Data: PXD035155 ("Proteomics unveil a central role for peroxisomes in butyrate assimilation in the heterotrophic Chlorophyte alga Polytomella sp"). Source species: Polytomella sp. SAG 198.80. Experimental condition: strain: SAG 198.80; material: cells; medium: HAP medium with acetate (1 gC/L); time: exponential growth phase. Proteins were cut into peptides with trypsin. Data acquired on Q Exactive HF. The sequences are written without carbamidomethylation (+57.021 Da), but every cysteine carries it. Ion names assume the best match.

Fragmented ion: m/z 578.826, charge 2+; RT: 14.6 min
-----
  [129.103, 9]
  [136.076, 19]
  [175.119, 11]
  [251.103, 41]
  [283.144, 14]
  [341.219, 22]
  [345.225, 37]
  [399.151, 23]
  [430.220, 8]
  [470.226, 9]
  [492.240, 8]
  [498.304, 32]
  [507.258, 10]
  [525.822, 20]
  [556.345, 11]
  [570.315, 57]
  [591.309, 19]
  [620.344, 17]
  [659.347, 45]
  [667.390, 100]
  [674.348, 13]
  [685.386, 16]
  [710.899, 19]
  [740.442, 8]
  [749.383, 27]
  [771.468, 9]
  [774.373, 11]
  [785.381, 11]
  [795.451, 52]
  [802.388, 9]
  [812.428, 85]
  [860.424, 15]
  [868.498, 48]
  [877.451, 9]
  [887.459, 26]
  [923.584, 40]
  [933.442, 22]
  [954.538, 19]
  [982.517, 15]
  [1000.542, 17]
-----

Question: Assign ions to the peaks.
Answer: y1 +R = 175.119; y3 +GL = 345.225; y7 = 659.347; y8 +D = 774.373; y9 +I = 887.459; y10 +L = 1000.542; b4 = 498.304; b8 = 812.428; p-NH3++ = 570.315

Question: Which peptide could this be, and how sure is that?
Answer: {"RLIDAGADGLR": "confident, 99%"}

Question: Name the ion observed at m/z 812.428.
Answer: The ion at m/z 812.428 is b8, corresponding to the first 8 residues (RLIDAGAD), charge 1+.

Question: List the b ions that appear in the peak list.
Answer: b4 and b8.

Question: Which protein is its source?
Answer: Inosine-5'-monophosphate dehydrogenase (PPAR00522_LOCUS1861, A0A7S0UKQ8, Polytomella parva), residues 304 to 314.

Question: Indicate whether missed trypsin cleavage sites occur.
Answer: 1 missed: after R1.